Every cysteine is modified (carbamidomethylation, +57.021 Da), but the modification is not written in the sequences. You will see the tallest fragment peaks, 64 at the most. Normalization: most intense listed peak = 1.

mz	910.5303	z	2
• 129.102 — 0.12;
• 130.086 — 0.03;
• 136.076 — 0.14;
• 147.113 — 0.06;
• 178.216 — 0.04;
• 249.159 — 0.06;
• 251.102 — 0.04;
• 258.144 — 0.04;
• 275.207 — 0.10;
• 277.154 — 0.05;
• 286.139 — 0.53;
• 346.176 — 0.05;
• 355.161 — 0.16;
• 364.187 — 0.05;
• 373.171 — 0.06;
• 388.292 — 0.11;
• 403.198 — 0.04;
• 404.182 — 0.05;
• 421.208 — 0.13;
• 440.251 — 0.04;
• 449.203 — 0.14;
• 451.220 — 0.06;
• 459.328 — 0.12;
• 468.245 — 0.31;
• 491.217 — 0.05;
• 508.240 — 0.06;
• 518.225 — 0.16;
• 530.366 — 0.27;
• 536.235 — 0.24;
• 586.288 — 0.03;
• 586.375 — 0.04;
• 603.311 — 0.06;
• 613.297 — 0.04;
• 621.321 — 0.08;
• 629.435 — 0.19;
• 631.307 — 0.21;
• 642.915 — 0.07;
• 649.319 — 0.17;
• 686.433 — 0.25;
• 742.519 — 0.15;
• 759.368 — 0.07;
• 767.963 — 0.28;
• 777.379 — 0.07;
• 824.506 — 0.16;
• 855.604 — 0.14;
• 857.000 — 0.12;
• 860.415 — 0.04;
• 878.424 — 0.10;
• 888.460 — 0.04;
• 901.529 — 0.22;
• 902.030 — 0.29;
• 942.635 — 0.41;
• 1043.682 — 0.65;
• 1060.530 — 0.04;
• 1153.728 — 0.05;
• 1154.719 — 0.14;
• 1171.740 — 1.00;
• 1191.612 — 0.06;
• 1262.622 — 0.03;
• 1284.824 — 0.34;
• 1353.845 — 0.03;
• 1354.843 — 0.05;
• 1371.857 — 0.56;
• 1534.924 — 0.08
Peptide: GDLYSIQTSLIVAALKK
Posterior probability: 99%
Other possibilities: n/a
Mods: none; Chemical formula: C83H142N20O25; Precursor error: +0.3 ppm; Matched intensity: 88%; Order not fixed by the main ion series: G1-D2
Fragment matches: 147.113 y1, 275.207 y2, 388.292 y3, 459.328 y4, 530.366 y5, 629.435 y6, 742.519 y7, 855.604 y8, 942.635 y9, 1043.682 y10, 1171.740 y11, 586.375 y11(2+), 1284.824 y12, 642.915 y12(2+), 1371.857 y13, 686.433 y13(2+), 1534.924 y14, 767.963 y14(2+), 824.506 y15(2+), 286.139 b3, 449.203 b4, 536.235 b5, 649.319 b6, 777.379 b7, 878.424 b8, 129.102 y1-H2O, 130.086 y1-NH3, 1153.728 y11-H2O, 1154.719 y11-NH3, 1353.845 y13-H2O, 518.225 b5-H2O, 631.307 b6-H2O, 759.368 b7-H2O, 860.415 b8-H2O, 1060.530 b10-H2O, 258.144 a3, 421.208 a4, 508.240 a5, 621.321 a6, 901.529 parent-H2O(2+), 249.159 int(LY-CO), 251.102 int(YS), 277.154 int(LY), 346.176 int(LYS-H2O), 364.187 int(LYS), 136.076 Y immonium, 902.030 parent-H2O(2+) M+1, 1354.843 y13-H2O M+1

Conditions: Experimental condition: run type: standard. Fragmentation type: HCD. The peptides are synthetic standards.